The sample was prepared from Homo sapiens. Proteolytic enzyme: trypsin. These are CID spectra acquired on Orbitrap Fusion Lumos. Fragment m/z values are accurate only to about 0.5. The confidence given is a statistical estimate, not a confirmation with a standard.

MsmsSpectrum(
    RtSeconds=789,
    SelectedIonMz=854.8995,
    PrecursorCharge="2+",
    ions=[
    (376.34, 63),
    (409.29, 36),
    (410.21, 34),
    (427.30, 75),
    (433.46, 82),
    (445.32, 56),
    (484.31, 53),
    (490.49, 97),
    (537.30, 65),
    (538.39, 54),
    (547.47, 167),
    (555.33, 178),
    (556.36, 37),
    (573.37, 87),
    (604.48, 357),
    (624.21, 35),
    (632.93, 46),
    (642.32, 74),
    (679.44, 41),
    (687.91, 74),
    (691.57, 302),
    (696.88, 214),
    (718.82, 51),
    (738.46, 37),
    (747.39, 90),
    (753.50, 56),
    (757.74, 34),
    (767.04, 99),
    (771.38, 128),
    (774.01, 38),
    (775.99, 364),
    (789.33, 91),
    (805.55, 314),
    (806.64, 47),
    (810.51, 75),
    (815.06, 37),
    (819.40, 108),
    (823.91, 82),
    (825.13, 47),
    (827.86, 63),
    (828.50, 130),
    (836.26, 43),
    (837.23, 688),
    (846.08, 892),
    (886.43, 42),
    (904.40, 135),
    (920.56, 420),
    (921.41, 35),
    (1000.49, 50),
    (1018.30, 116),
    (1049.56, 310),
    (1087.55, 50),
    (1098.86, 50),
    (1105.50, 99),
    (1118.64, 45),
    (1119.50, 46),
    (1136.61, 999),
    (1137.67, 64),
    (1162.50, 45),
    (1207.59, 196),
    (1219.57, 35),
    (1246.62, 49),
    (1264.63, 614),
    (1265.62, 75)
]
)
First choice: ASGTQGASEDNSGGGGK[TMT6plex] (prob. 0.99)
Molecular formula: C63[13C]4H110N21[15N]O30
Precursor mass error: -1.1 ppm
Share of listed intensity explained: 79%
Protein: Retinoic acid-induced protein 1 (RAI1, Q7Z5J4)
Location: 1481-1497
Observed mass: 1707.784 Da
Order not fixed by the main ion series: none
Peaks accounted for: 376.34: y1; 427.30: b5-H2O; 433.46: y2; 445.32: b5; 484.31: b6-H2O; 490.49: y3; 547.47: y4; 555.33: b7-H2O; 573.37: b7; 604.48: y5; 632.93: y12++; 642.32: b8-H2O; 691.57: y6; 696.88: y13++; 747.39: y14++; 767.04: y15-H2O++; 771.38: b9-H2O; 775.99: y15++; 789.33: b9; 805.55: y7; 806.64: y7 M+1; 819.40: y16++; 846.08: p-H2O++; 886.43: b10-H2O; 904.40: b10; 920.56: y8; 921.41: y8 M+1; 1000.49: b11-H2O; 1049.56: y9; 1087.55: b12-H2O; 1105.50: b12; 1118.64: y10-H2O; 1119.50: y10-NH3; 1136.61: y10; 1137.67: y10 M+1; 1162.50: b13; 1207.59: y11; 1219.57: b14; 1246.62: y12-H2O; 1264.63: y12; 1265.62: y12 M+1